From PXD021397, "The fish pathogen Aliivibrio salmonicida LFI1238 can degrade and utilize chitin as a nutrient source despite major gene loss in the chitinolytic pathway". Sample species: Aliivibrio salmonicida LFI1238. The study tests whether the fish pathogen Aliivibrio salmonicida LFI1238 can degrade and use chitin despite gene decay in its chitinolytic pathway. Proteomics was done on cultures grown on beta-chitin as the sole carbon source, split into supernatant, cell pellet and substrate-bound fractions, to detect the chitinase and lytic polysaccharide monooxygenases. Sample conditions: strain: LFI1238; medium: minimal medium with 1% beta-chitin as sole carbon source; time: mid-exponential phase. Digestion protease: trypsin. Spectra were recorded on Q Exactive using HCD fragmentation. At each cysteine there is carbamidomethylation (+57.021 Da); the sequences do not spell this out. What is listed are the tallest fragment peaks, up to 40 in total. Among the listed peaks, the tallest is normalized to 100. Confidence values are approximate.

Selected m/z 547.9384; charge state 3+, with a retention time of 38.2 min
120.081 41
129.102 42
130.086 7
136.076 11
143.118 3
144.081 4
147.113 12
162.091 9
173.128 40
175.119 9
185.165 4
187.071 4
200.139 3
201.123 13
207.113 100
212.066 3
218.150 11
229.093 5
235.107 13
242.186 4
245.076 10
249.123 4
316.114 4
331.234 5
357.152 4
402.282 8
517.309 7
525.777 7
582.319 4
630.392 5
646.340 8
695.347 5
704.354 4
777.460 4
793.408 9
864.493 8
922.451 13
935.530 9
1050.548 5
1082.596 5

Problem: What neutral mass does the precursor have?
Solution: 1640.793 Da, obtained as 3 × (m/z − 1.00728).

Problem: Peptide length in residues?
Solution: The peptide is 14 residues long.

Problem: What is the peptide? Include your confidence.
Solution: SFEDIKEFGEEIAK (confident)

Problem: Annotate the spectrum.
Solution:
- 147.113: y1
- 218.150: y2
- 331.234: y3
- 646.340: y6
- 793.408: y7
- 922.451: y8
- 1050.548: y9
- 525.777: y9²⁺
- 582.319: y10²⁺
- 704.354: y12²⁺
- 235.107: b2
- 129.102: y1-H2O
- 130.086: y1-NH3
- 200.139: y2-H2O
- 201.123: y2-NH3
- 695.347: y12-H2O²⁺
- 207.113: a2
- 187.071: internal-GE
- 242.186: internal-IK
- 245.076: internal-ED
- 316.114: internal-GEE
- 120.081: imm F